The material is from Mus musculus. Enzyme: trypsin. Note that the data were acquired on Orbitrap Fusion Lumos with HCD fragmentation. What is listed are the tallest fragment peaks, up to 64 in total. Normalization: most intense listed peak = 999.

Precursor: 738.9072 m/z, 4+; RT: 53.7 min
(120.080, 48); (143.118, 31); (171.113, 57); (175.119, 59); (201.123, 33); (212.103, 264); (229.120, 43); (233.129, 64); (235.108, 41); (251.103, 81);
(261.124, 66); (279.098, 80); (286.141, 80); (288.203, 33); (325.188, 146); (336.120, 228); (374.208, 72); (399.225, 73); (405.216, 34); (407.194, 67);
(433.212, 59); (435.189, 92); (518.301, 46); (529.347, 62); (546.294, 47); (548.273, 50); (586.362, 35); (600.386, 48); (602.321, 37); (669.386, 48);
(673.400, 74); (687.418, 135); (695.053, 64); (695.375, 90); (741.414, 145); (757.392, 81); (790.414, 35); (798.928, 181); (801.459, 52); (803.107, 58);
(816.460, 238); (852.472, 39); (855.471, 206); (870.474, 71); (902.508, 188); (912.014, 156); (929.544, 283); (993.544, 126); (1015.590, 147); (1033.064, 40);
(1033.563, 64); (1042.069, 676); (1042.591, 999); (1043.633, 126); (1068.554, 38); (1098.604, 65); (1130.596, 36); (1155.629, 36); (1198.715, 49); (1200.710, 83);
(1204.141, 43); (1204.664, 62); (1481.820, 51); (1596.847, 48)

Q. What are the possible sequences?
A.
* LGLDFPNLPYLIDGSHK[Carbamidomethyl]ITQSNAILR (prob. 90%)

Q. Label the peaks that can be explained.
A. 120.080 is Imm-F | 143.118 is a2 | 171.113 is b2 | 175.119 is y1 | 201.123 is LD-28 internal | 212.103 is PN internal | 229.120 is LD internal | 233.129 is PY-28 internal | 261.124 is PY internal | 286.141 is GLD internal | 288.203 is y2 | 325.188 is PNL internal | 374.208 is LPY internal | 399.225 is b4 | 433.212 is GLDF internal | 518.301 is a5 | 546.294 is b5 | 586.362 is y5 | 602.321 is PYLID internal | 669.386 is y11^2+ | 673.400 is y6 | 695.053 is y18^3+ | 741.414 is y13^2+ | 757.392 is b7 | 790.414 is y14-17^2+ | 798.928 is y14^2+ | 801.459 is y7 | 803.107 is y21^3+ | 855.471 is y15^2+ | 870.474 is b8 | 902.508 is y8 | 912.014 is y16^2+ | 993.544 is y17^2+ | 1015.590 is y9 | 1033.064 is y18-18^2+ | 1033.563 is y18-17^2+ | 1042.069 is y18^2+ | 1098.604 is y19^2+ | 1130.596 is b10 | 1155.629 is y20^2+ | 1200.710 is y10 | 1481.820 is y13 | 1596.847 is y14